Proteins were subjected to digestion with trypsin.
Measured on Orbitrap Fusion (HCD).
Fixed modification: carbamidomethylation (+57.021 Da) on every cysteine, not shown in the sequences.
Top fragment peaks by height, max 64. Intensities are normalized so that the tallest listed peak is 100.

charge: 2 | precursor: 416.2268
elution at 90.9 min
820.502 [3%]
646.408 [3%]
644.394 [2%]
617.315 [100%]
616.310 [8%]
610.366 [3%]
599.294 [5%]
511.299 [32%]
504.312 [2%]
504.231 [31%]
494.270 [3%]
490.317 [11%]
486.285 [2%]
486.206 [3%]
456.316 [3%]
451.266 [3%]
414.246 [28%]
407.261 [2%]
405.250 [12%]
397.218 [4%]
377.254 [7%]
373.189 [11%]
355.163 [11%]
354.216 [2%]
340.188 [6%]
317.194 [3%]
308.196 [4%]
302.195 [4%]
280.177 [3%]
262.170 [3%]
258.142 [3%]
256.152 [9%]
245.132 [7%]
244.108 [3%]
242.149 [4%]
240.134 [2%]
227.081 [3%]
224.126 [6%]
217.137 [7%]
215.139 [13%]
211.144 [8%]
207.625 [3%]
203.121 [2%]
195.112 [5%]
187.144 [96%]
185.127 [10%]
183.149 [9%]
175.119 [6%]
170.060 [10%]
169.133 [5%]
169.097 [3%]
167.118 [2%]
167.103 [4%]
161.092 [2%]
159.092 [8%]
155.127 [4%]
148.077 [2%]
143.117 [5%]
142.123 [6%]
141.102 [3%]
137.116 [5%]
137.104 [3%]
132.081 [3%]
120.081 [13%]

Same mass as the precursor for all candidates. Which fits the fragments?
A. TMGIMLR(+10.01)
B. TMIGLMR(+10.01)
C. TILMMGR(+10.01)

Answer: C

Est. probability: 99%
Assignments:
185.13  y1
242.15  y2
373.19  y3
504.23  y4
617.32  y5
215.14  b2
167.12  y1-H2O
244.11  y4-NH3++
187.14  a2
217.14  int(LM-CO)
245.13  int(LM)